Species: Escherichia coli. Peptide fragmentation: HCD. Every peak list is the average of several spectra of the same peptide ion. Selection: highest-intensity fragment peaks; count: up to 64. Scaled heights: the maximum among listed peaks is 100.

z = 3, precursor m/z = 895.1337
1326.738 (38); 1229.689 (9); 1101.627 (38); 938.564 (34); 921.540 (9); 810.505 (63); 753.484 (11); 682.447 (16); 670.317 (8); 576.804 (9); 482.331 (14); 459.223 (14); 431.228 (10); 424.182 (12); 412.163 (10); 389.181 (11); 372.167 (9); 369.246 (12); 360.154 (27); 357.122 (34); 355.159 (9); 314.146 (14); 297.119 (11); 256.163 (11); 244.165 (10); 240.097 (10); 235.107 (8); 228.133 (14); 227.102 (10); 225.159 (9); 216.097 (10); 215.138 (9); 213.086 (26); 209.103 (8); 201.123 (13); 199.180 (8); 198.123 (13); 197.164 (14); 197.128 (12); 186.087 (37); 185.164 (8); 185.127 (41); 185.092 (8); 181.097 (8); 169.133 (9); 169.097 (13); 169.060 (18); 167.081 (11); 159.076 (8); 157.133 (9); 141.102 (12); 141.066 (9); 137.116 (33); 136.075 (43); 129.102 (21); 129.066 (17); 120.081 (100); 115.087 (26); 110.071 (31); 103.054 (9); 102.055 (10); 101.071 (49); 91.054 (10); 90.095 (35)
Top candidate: GQQPNPDFVLNFPQYQGASILLAR(+10) (99%)
Modified residues: a heavy SILAC label on R24
Theoretical neutral mass: 2682.3794 Da
Matched intensity: 63%
Bond coverage: 13 of 23
From protein: 3-isopropylmalate dehydratase small subunit (leuD, P30126)
Order not fixed by the main ion series: G1-Q2, P4-F12, S19-I20
Fragment annotation: 185.127 (y1), 256.163 (y2), 369.246 (y3), 482.331 (y4), 682.447 (y6), 753.484 (y7), 810.505 (y8), 938.564 (y9), 1101.627 (y10), 1229.689 (y11), 1326.738 (y12), 186.087 (b2), 314.146 (b3), 921.540 (y9-NH3), 169.060 (b2-NH3), 297.119 (b3-NH3), 129.066 (int. GA), 141.066 (int. AS-H2O), 159.076 (int. AS), 185.092 (int. PD-CO), 201.123 (int. SI), 213.086 (int. PD), 216.097 (int. GAS), 228.133 (int. LN), 360.154 (int. PDF), 389.181 (int. PQY), 424.182 (int. PNPD), 459.223 (int. PDFV), 670.317 (int. PNPDFV), 101.071 (immonium Q), 120.081 (immonium F), 136.075 (immonium Y)